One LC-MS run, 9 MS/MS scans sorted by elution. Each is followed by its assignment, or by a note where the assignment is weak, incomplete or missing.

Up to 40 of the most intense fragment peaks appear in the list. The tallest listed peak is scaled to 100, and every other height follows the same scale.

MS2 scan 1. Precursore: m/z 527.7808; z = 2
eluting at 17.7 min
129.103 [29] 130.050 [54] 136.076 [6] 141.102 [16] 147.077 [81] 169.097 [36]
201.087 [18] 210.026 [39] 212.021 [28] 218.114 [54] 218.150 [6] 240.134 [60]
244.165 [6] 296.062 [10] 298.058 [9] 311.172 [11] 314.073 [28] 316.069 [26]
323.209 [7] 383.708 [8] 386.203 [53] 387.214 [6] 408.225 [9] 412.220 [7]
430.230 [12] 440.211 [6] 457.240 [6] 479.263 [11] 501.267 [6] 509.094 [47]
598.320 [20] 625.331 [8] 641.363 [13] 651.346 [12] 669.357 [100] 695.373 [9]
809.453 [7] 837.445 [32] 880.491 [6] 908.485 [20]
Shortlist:
* KTEAPAAPAAQ [near certain, 99%]
Molecular formula: C45H75N13O16; Calculated monoisotopic mass: 1053.5455 Da; Intensity explained: 72%; Protein: Brain acid soluble protein 1 (BASP1, P80723); Protein positions: 150-160; Organism: Homo sapiens; Order not shown by the fragments: K1-A4, P5-A6
Ions assigned:
129.103 [29] [n/a] 130.050 [54] [y1-17] 136.076 [6] [n/a] 141.102 [16] [internal AP-28] 147.077 [81] [y1] 169.097 [36] [internal AP]
201.087 [18] [y2-17] 210.026 [39] [n/a] 212.021 [28] [n/a] 218.114 [54] [y2] 218.150 [6] [n/a] 240.134 [60] [internal APA]
244.165 [6] [n/a] 296.062 [10] [n/a] 298.058 [9] [n/a] 311.172 [11] [internal APAA] 314.073 [28] [n/a] 316.069 [26] [n/a]
323.209 [7] [n/a] 383.708 [8] [b8^2] 386.203 [53] [y4] 387.214 [6] [n/a] 408.225 [9] [internal PAAPA] 412.220 [7] [b4-18]
430.230 [12] [b4] 440.211 [6] [y5-17] 457.240 [6] [y5] 479.263 [11] [internal PAAPAA] 501.267 [6] [n/a] 509.094 [47] [n/a]
598.320 [20] [b6] 625.331 [8] [y7] 641.363 [13] [a7] 651.346 [12] [b7-18] 669.357 [100] [b7] 695.373 [9] [n/a]
809.453 [7] [a9] 837.445 [32] [b9] 880.491 [6] [a10] 908.485 [20] [b10]

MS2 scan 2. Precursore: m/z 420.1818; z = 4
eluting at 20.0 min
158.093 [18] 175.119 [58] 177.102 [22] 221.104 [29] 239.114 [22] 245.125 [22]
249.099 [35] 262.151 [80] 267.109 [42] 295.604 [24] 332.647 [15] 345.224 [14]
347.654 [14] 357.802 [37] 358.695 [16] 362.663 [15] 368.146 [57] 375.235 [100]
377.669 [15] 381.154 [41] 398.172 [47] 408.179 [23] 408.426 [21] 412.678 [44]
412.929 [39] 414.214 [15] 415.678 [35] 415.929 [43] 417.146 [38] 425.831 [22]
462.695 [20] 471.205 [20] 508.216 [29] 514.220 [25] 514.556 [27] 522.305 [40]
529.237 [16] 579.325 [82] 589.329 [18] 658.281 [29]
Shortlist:
* HEERQDEHGFISR plus a calcium ion in place of two protons (+37.947 Da), site not determined [very likely, 90%]
Protein: Alpha-crystallin B chain (CRYAB, P02511); Protein positions: 104-116; Organism: Homo sapiens
Ions assigned:
158.093 [18] [y1-17] 175.119 [58] [y1] 177.102 [22] [n/a] 221.104 [29] [n/a] 239.114 [22] [a2] 245.125 [22] [y2-17]
249.099 [35] [b2-18] 262.151 [80] [y2] 267.109 [42] [b2] 295.604 [24] [b4^2] 332.647 [15] [n/a] 345.224 [14] [n/a]
347.654 [14] [n/a] 357.802 [37] [n/a] 358.695 [16] [y6^2] 362.663 [15] [n/a] 368.146 [57] [n/a] 375.235 [100] [y3]
377.669 [15] [n/a] 381.154 [41] [n/a] 398.172 [47] [n/a] 408.179 [23] [n/a] 408.426 [21] [n/a] 412.678 [44] [n/a]
412.929 [39] [n/a] 414.214 [15] [y7-18^2] 415.678 [35] [precursor-18^4] 415.929 [43] [precursor-17^4] 417.146 [38] [b6^2] 425.831 [22] [n/a]
462.695 [20] [n/a] 471.205 [20] [y11^3] 508.216 [29] [n/a] 514.220 [25] [y12^3] 514.556 [27] [y12^3 isotope] 522.305 [40] [y4]
529.237 [16] [internal RQDE] 579.325 [82] [y5] 589.329 [18] [n/a] 658.281 [29] [n/a]

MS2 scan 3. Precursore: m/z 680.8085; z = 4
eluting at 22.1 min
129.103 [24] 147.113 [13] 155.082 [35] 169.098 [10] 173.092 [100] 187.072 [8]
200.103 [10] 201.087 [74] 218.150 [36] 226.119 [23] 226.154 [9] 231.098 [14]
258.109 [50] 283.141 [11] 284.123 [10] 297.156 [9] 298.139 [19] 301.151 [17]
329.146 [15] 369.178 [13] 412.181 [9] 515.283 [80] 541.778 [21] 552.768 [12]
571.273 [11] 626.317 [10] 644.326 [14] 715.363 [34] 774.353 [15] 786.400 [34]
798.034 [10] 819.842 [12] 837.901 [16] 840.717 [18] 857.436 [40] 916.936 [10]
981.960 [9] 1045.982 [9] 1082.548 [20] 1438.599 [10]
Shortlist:
* AEGAATEEEGTPKESEPQAAAEPAEAK with a sodium ion in place of a proton (+21.982 Da) (unlocalised) [very likely, 90%]
Protein: Brain acid soluble protein 1 (BASP1, P80723); Protein positions: 26-52; Organism: Homo sapiens
Ions assigned:
129.103 [24] [y1-18] 147.113 [13] [y1] 155.082 [35] [n/a] 169.098 [10] [internal PA] 173.092 [100] [a2] 187.072 [8] [internal EG]
200.103 [10] [internal QA] 201.087 [74] [b2] 218.150 [36] [y2] 226.119 [23] [internal PQ] 226.154 [9] [internal PK] 231.098 [14] [internal TE]
258.109 [50] [b3] 283.141 [11] [n/a] 284.123 [10] [n/a] 297.156 [9] [internal PQA] 298.139 [19] [internal AEP] 301.151 [17] [a4]
329.146 [15] [b4] 369.178 [13] [internal AAEP] 412.181 [9] [n/a] 515.283 [80] [y5] 541.778 [21] [y11^2] 552.768 [12] [n/a]
571.273 [11] [n/a] 626.317 [10] [y6-18] 644.326 [14] [y6] 715.363 [34] [y7] 774.353 [15] [y22^3] 786.400 [34] [y8]
798.034 [10] [y23^3] 819.842 [12] [b16^2] 837.901 [16] [y16^2] 840.717 [18] [y25^3] 857.436 [40] [y9] 916.936 [10] [y18^2]
981.960 [9] [n/a] 1045.982 [9] [y20^2] 1082.548 [20] [y11] 1438.599 [10] [n/a]

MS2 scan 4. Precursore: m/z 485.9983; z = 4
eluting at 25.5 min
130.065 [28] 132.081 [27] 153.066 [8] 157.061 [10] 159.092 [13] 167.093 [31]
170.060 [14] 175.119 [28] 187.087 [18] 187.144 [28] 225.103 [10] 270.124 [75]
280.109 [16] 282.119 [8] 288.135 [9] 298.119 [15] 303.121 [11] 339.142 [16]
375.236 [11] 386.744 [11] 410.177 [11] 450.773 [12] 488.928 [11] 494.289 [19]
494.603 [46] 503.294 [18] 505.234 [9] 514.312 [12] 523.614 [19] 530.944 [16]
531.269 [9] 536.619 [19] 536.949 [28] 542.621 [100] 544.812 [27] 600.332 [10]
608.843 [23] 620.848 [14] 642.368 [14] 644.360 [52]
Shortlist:
* EWGSH(cam)AQTSQIQSIRR [toss-up, 50%]
* (cam)-EWGSHAQTSQIQSIRR [long shot, 35%]
* other [long shot, 15%]
These differ only in where the modification sits.
Protein: Beta-crystallin A3 (CRYBA1, P05813); Protein positions: 197-212; Organism: Homo sapiens
Ions assigned (best match):
130.065 [28] [n/a] 132.081 [27] [n/a] 153.066 [8] [n/a] 157.061 [10] [n/a] 159.092 [13] [immonium W] 167.093 [31] [n/a]
170.060 [14] [n/a] 175.119 [28] [y1] 187.087 [18] [n/a] 187.144 [28] [n/a] 225.103 [10] [n/a] 270.124 [75] [n/a]
280.109 [16] [n/a] 282.119 [8] [internal SH(cam)] 288.135 [9] [a2] 298.119 [15] [b2-18] 303.121 [11] [n/a] 339.142 [16] [internal GSH(cam)]
375.236 [11] [n/a] 386.744 [11] [y6^2] 410.177 [11] [internal GSH(cam)A] 450.773 [12] [y7^2] 488.928 [11] [n/a] 494.289 [19] [y8^2]
494.603 [46] [y12^3] 503.294 [18] [n/a] 505.234 [9] [n/a] 514.312 [12] [y4-17] 523.614 [19] [y13^3] 530.944 [16] [n/a]
531.269 [9] [n/a] 536.619 [19] [n/a] 536.949 [28] [n/a] 542.621 [100] [y14^3] 544.812 [27] [y9^2] 600.332 [10] [y10-17^2]
608.843 [23] [y10^2] 620.848 [14] [n/a] 642.368 [14] [y5-17] 644.360 [52] [y11^2]

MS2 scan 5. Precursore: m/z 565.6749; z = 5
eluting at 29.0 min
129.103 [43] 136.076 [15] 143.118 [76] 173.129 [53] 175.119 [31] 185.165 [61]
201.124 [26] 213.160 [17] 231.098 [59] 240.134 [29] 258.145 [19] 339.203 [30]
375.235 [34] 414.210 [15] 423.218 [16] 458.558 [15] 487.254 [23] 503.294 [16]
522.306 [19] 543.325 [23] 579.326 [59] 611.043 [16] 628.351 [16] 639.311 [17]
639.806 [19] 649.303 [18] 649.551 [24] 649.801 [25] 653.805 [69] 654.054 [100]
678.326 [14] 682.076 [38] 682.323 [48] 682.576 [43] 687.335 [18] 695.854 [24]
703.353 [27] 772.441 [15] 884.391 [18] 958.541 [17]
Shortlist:
* VLGDVIEVHGKHEERQDEHGFISR with a calcium ion in place of two protons (+37.947 Da) (unlocalised) [toss-up, 40%]
* other [toss-up, 60%]
Ions assigned:
129.103 [43] [n/a] 136.076 [15] [n/a] 143.118 [76] [n/a] 173.129 [53] [n/a] 175.119 [31] [y1] 185.165 [61] [a2]
201.124 [26] [n/a] 213.160 [17] [b2] 231.098 [59] [n/a] 240.134 [29] [n/a] 258.145 [19] [n/a] 339.203 [30] [n/a]
375.235 [34] [y3] 414.210 [15] [y7-18^2] 423.218 [16] [y7^2] 458.558 [15] [y11^3] 487.254 [23] [n/a] 503.294 [16] [n/a]
522.306 [19] [y4] 543.325 [23] [n/a] 579.326 [59] [y5] 611.043 [16] [n/a] 628.351 [16] [n/a] 639.311 [17] [n/a]
639.806 [19] [n/a] 649.303 [18] [n/a] 649.551 [24] [n/a] 649.801 [25] [n/a] 653.805 [69] [n/a] 654.054 [100] [n/a]
678.326 [14] [y11-18^2] 682.076 [38] [n/a] 682.323 [48] [n/a] 682.576 [43] [n/a] 687.335 [18] [y11^2] 695.854 [24] [n/a]
703.353 [27] [n/a] 772.441 [15] [n/a] 884.391 [18] [n/a] 958.541 [17] [n/a]

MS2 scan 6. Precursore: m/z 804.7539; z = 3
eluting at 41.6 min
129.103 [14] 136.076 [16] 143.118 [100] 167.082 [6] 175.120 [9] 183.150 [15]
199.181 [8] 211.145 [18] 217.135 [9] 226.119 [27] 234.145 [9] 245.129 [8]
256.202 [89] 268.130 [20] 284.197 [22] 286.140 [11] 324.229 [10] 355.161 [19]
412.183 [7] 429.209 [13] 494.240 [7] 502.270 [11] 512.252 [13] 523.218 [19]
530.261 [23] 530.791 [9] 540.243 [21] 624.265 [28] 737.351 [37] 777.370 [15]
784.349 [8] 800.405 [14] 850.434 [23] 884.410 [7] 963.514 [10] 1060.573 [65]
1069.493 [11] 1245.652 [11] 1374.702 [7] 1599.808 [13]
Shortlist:
* (cam)-IIPSTPFPQEGQPLILTC(cam)ESK [likely, 70%]
* other [long shot, 30%]
Ions assigned:
129.103 [14] [y1-18] 136.076 [16] [n/a] 143.118 [100] [a1] 167.082 [6] [n/a] 175.120 [9] [n/a] 183.150 [15] [internal IP-28]
199.181 [8] [n/a] 211.145 [18] [internal IP] 217.135 [9] [internal PF-28] 226.119 [27] [internal PQ] 234.145 [9] [y2] 245.129 [8] [internal PF]
256.202 [89] [a2] 268.130 [20] [internal PST-18] 284.197 [22] [b2] 286.140 [11] [internal PST] 324.229 [10] [internal PLI] 355.161 [19] [internal PQE]
412.183 [7] [internal PQEG] 429.209 [13] [n/a] 494.240 [7] [n/a] 502.270 [11] [n/a] 512.252 [13] [n/a] 523.218 [19] [y4]
530.261 [23] [internal PSTPF] 530.791 [9] [y9^2] 540.243 [21] [internal PQEGQ] 624.265 [28] [y5] 737.351 [37] [y6] 777.370 [15] [n/a]
784.349 [8] [n/a] 800.405 [14] [y14^2] 850.434 [23] [y7] 884.410 [7] [n/a] 963.514 [10] [y8] 1060.573 [65] [y9]
1069.493 [11] [n/a] 1245.652 [11] [y11] 1374.702 [7] [y12] 1599.808 [13] [y14]

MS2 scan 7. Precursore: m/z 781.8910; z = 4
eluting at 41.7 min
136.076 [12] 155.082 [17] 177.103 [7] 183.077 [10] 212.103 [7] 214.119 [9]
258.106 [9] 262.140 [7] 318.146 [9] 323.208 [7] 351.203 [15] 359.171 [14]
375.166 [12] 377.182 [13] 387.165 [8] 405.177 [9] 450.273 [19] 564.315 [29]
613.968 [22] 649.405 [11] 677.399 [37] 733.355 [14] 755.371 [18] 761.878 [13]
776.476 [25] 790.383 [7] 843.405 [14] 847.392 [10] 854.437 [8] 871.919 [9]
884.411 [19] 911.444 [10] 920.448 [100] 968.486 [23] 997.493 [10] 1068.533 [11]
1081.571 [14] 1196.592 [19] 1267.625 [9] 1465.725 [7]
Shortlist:
* EAGFPPGVVNIVPGYGPTAGAAISSH(cam)MDIDK [long shot, 20%]
* EAGFPPGVVNIVPGYGPTAGAAISSHM(cam)DIDK [long shot, 10%]
* other [likely, 70%]
These differ only in where the modification sits.
Ions assigned (best match):
136.076 [12] [immonium Y] 155.082 [17] [n/a] 177.103 [7] [n/a] 183.077 [10] [b2-18] 212.103 [7] [n/a] 214.119 [9] [n/a]
258.106 [9] [b3] 262.140 [7] [y2] 318.146 [9] [n/a] 323.208 [7] [n/a] 351.203 [15] [n/a] 359.171 [14] [n/a]
375.166 [12] [n/a] 377.182 [13] [a4] 387.165 [8] [b4-18] 405.177 [9] [b4] 450.273 [19] [n/a] 564.315 [29] [n/a]
613.968 [22] [n/a] 649.405 [11] [n/a] 677.399 [37] [n/a] 733.355 [14] [n/a] 755.371 [18] [b8] 761.878 [13] [n/a]
776.476 [25] [n/a] 790.383 [7] [n/a] 843.405 [14] [n/a] 847.392 [10] [n/a] 854.437 [8] [b9] 871.919 [9] [n/a]
884.411 [19] [n/a] 911.444 [10] [n/a] 920.448 [100] [n/a] 968.486 [23] [b10] 997.493 [10] [n/a] 1068.533 [11] [n/a]
1081.571 [14] [b11] 1196.592 [19] [n/a] 1267.625 [9] [n/a] 1465.725 [7] [n/a]

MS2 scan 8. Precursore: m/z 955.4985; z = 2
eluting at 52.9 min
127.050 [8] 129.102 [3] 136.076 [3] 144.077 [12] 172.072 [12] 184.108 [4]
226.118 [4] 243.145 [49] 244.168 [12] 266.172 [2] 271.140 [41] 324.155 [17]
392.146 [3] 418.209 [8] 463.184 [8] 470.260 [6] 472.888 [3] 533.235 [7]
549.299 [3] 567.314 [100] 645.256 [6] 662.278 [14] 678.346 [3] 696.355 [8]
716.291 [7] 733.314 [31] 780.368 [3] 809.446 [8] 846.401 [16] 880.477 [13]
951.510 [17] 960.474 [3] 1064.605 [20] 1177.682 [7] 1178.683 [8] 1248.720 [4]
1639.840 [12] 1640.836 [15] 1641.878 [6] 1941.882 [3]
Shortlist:
* (cam)-NVFDEAILAALEPPEPK [very likely, 90%]
Molecular formula: C87H136N20O28; Calculated monoisotopic mass: 1908.9833 Da; Intensity explained: 87%; Protein: Cell division control protein 42 homolog (CDC42, P60953); Protein positions: 167-183; Organism: Homo sapiens; Order not shown by the fragments: P14-E15, P16-K17
Ions assigned:
127.050 [8] [n/a] 129.102 [3] [y1-18] 136.076 [3] [n/a] 144.077 [12] [a1] 172.072 [12] [b1] 184.108 [4] [n/a]
226.118 [4] [n/a] 243.145 [49] [a2] 244.168 [12] [y2] 266.172 [2] [n/a] 271.140 [41] [b2] 324.155 [17] [internal EPP]
392.146 [3] [internal FDE] 418.209 [8] [b3] 463.184 [8] [internal FDEA] 470.260 [6] [y4] 472.888 [3] [n/a] 533.235 [7] [b4]
549.299 [3] [y5-18] 567.314 [100] [y5] 645.256 [6] [b5-17] 662.278 [14] [b5] 678.346 [3] [y6-18] 696.355 [8] [y6]
716.291 [7] [b6-17] 733.314 [31] [b6] 780.368 [3] [n/a] 809.446 [8] [y7] 846.401 [16] [b7] 880.477 [13] [y8]
951.510 [17] [y9] 960.474 [3] [n/a] 1064.605 [20] [y10] 1177.682 [7] [y11] 1178.683 [8] [y11 isotope] 1248.720 [4] [y12]
1639.840 [12] [n/a] 1640.836 [15] [n/a] 1641.878 [6] [n/a] 1941.882 [3] [n/a]

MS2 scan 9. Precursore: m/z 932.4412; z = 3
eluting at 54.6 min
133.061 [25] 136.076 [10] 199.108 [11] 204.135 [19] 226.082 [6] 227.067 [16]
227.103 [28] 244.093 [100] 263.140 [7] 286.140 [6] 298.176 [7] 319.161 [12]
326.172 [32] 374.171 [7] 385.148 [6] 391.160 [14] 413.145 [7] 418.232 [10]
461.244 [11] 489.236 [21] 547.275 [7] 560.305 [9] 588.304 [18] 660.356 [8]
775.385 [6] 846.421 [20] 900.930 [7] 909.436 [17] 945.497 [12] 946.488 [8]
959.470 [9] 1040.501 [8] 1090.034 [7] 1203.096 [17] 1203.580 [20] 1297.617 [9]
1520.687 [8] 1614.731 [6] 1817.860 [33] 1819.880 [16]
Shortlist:
* DQFPEVYVPTVFENYVADIEVDGK + a sodium ion in place of a proton (+21.982 Da) (site open) [very likely, 90%]
Protein: Transforming protein RhoA (RHOA, P61586); Protein positions: 28-51; Organism: Homo sapiens
Ions assigned:
133.061 [25] [n/a] 136.076 [10] [immonium Y] 199.108 [11] [internal PT] 204.135 [19] [y2] 226.082 [6] [b2-18] 227.067 [16] [b2-17]
227.103 [28] [internal PE] 244.093 [100] [b2] 263.140 [7] [internal VY] 286.140 [6] [internal VAD] 298.176 [7] [internal VPT] 319.161 [12] [y3]
326.172 [32] [internal PEV] 374.171 [7] [internal FPE] 385.148 [6] [n/a] 391.160 [14] [b3] 413.145 [7] [internal FE(na)N] 418.232 [10] [y4]
461.244 [11] [n/a] 489.236 [21] [internal PEVY] 547.275 [7] [y5] 560.305 [9] [n/a] 588.304 [18] [internal PEVYV] 660.356 [8] [y6]
775.385 [6] [y7] 846.421 [20] [y8] 900.930 [7] [y16-17^2] 909.436 [17] [y16^2] 945.497 [12] [y9] 946.488 [8] [n/a]
959.470 [9] [n/a] 1040.501 [8] [y18^2] 1090.034 [7] [y19^2] 1203.096 [17] [y21^2] 1203.580 [20] [n/a] 1297.617 [9] [n/a]
1520.687 [8] [y13] 1614.731 [6] [n/a] 1817.860 [33] [y16] 1819.880 [16] [n/a]

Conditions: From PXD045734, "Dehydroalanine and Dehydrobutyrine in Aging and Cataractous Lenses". Sample species: Homo sapiens. Sample conditions: material: lens fiber cells; extract: urea-insoluble fraction. Digestion of the proteins employed trypsin. The peptide ions were fragmented by HCD; the mass spectrometer was Q Exactive.